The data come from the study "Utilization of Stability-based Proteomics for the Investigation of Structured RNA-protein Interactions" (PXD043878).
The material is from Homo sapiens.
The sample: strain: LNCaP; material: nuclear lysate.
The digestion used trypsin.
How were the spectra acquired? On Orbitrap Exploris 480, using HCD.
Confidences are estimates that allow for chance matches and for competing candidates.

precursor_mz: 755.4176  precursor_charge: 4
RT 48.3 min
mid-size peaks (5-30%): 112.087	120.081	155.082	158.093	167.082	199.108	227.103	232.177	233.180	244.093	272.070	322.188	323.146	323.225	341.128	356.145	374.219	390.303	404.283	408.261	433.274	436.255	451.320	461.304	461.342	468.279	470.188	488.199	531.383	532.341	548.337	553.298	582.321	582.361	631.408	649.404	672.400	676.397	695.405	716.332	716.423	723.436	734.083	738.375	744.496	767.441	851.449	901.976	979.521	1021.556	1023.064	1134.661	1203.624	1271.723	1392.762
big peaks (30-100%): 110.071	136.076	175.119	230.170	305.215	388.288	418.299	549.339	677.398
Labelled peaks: 175.119 = y1, 322.188 = y2, 1134.661 = y7, 1271.723 = y8, 404.283 = b1, 532.341 = b2, 631.408 = b3, 744.496 = b4, 158.093 = y1-NH3, 716.423 = K[TMTpro]PAD internal, 110.071 = imm. H, 112.087 = imm. R-NH3, 120.081 = imm. F, 136.076 = imm. Y, 305.215 = tag ion
Likeliest peptide: [TMTpro]-VQVLYPDGQAQMIHPK[TMTpro]PADFR, 90%
Modified residues: a TMTpro tag on the N-terminus and a TMTpro tag on K16
Elemental formula: C125[13C]14H218N32[15N]4O36S
Calculated mass: 3017.6406 Da
Precursor error: +0.2 ppm
From protein: Integrator complex subunit 4 (INTS4, Q96HW7)
Protein positions: 863-883
Organism: Homo sapiens
Observed mass: 3017.641 Da
Order not fixed by the main ion series: Y5-I13, P15-D19